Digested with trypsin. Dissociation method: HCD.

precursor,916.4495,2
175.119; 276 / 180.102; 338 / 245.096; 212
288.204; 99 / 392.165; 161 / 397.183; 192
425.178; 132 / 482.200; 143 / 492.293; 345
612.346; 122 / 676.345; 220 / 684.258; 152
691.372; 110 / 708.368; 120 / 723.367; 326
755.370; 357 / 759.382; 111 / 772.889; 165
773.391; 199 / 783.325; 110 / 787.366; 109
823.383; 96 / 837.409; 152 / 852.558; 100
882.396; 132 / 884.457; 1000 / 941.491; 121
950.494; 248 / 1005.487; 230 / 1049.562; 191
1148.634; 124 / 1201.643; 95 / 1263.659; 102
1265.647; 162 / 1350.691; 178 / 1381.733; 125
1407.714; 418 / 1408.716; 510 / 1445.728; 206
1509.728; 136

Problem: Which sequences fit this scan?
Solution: ASQ[Deamidated]HGSDVVIETDFGLR (prob. 0.90)

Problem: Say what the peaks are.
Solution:
175.119,y1
288.204,y2
392.165,b8^2
397.183,a4
425.178,b4
482.200,b5
492.293,y4
684.258,b7
708.368,y6
772.889,y14^2
773.391,y14^2 iso1
783.325,b8
837.409,y7
882.396,b9
950.494,y8
1049.562,y9
1148.634,y10
1263.659,y11
1350.691,y12
1407.714,y13
1408.716,y13 iso1

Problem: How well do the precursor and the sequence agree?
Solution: The error is +5.3 ppm, given a calculated m/z of 916.4447.

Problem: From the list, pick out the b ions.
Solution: b4, b5, b7, b8 and b9.

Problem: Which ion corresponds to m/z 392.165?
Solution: Assignment for m/z 392.165: b8^2, i.e. the first 8 residues (ASQHGSDV), charge 2+.